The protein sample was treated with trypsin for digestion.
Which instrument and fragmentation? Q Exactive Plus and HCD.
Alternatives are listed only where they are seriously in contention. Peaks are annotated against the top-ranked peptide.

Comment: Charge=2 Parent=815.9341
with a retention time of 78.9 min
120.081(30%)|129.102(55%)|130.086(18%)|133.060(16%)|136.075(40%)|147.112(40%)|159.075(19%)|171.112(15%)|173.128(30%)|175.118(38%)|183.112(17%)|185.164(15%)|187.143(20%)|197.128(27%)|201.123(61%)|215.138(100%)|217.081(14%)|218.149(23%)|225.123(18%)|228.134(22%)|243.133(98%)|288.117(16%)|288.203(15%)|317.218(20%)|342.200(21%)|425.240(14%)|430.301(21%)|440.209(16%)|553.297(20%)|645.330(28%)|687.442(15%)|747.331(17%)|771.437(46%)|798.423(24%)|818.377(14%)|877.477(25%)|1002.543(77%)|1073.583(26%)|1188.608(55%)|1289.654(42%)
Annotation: {"147.112": "y1", "218.149": "y2", "317.218": "y3", "430.301": "y4", "687.442": "y7", "1002.543": "y10", "1073.583": "y11", "1188.608": "y12", "1289.654": "y13", "645.330": "y13(2+)", "243.133": "b2", "342.200": "b3", "129.102": "y1-H2O", "130.086": "y1-NH3", "201.123": "y2-NH3", "225.123": "b2-H2O", "425.240": "b4-H2O", "215.138": "a2", "159.075": "int AS", "171.112": "int VA", "217.081": "int TN[+0.9840]", "288.117": "int TN[+0.9840]A"}
First choice: Q[+0.9840]IVTN[+0.9840]AGEEASVIVAK
Est. probability: 0.98
Molecular formula: C70H119N17O27
Bonds covered: 10 of 15
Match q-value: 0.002
Observed mass: 1629.854 Da